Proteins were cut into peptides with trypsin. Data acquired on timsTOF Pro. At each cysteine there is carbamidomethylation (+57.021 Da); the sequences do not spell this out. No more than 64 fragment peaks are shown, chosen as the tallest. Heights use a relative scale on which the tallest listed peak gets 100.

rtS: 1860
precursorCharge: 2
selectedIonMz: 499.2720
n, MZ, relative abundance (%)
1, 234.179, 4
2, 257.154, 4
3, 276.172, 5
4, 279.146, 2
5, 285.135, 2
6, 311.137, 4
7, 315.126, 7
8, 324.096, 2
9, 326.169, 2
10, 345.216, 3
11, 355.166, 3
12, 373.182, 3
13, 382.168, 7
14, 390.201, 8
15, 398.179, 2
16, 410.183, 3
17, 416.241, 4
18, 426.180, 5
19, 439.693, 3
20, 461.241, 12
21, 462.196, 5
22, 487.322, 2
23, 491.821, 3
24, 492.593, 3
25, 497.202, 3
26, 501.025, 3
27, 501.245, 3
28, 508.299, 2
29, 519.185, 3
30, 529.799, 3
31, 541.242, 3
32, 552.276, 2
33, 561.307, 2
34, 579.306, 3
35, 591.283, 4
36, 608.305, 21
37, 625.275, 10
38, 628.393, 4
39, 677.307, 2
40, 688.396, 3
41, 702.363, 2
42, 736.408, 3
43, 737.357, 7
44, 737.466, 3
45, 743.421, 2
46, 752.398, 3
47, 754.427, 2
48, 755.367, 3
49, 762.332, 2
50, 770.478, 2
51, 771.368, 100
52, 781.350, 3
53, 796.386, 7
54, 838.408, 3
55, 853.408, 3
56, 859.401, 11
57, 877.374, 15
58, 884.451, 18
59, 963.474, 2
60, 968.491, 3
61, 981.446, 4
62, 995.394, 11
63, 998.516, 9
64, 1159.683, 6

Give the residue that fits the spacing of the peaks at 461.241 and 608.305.
Gap: 147.064 | Match: phenylalanine (F) | Residue mass: 147.068

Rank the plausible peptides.
ILYFADQK, 0.99

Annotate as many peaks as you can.
int(YF) 311.137, y3 390.201, y4 461.241, int(FADQ) 462.196, int(YFAD) 497.202, y5-NH3 591.283, y5 608.305, y6 771.368, y7 884.451